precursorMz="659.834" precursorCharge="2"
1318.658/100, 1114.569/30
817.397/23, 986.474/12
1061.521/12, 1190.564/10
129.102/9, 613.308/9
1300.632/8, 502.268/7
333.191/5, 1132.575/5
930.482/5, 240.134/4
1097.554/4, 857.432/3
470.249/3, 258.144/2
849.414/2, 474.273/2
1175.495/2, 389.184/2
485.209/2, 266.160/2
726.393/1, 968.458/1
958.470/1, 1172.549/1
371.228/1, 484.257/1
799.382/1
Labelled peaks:
333.191 → y2
470.249 → y3
817.397 → y6
930.482 → y7
1061.521 → y8
1190.564 → y9
258.144 → b2
389.184 → b3
502.268 → b4
849.414 → b7
986.474 → b8
1114.569 → b9
799.382 → y6-18
1172.549 → y9-18
240.134 → b2-18
484.257 → b4-18
968.458 → b8-18
474.273 → a4
1318.658 → prec
266.160 → internal HK
613.308 → internal PSYHK
Best match: KEMLPSYHKW (0.99)
Elemental formula: C62H91N15O15S
Monoisotopic mass: 1317.6540 Da
Bonds covered: 7 of 9
Protein: Nucleoporin NUP188 (NUP188, Q5SRE5)
Residues: 712-721
Protein's organism: Homo sapiens
Neutral mass: 1317.653 Da
Residues whose order the peaks leave open: P5-Y7

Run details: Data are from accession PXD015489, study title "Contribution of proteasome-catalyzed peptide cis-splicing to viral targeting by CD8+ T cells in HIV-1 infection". This one is from Homo sapiens. Cells lysed, HLA-I complexes immunoprecipitated with W6/32, peptides acid-eluted, RP-HPLC fractionated (odd/even pools without beta2-microglobulin), label-free LC-MS/MS on Orbitrap Fusion Lumos with de novo sequencing. Conditions of this sample: strain: C8166; material: T cell line cells; treatment: uninfected; extract: HLA class I-bound peptides (W6/32 immunoprecipitation). Digestion: none; peptides measured without protease treatment. The peptides were measured on Orbitrap Fusion Lumos.